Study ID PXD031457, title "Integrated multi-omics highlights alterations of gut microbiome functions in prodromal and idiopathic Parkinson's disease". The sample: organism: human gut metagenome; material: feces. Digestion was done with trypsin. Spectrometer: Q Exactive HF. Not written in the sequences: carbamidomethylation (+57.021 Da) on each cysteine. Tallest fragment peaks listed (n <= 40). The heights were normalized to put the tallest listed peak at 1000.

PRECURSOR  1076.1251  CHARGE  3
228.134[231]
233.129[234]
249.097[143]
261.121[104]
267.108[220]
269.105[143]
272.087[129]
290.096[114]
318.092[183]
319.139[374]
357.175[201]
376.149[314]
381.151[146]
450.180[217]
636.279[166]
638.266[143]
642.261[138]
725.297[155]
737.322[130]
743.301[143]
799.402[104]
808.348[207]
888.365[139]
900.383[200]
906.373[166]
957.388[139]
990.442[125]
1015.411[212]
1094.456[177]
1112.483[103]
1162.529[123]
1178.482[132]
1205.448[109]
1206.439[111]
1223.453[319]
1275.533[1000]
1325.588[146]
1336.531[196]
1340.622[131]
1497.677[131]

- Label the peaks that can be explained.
  228.134 LN internal
233.129 PY-CO internal
249.097 b2-H2O
261.121 PY internal
267.108 b2
269.105 MH internal
272.087 SDS-H2O internal
290.096 SDS internal
318.092 SDD internal
319.139 y2
376.149 PYD internal
381.151 b3
450.180 y3
636.279 y5
638.266 y10^2
642.261 b5
725.297 b6-H2O
737.322 y6
743.301 b6
888.365 b7-H2O
900.383 y7
906.373 b7
1015.411 y8
1178.482 y9
1205.448 b10-H2O
1206.439 b10-NH3
1223.453 b10
1275.533 y10
1336.531 b11

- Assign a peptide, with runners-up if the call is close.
  EHNFNTYSDDISDSLNVPYDYTSVMHY (confidence 99%)

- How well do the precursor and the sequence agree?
  Using the theoretical m/z of 1076.1243, one obtains an error of +0.8 ppm.

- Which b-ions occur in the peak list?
  b2, b3, b5, b6, b7, b10 and b11.

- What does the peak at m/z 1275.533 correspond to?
  m/z 1275.533, ion y10, the last 10 residues (PYDYTSVMHY), charge 1+.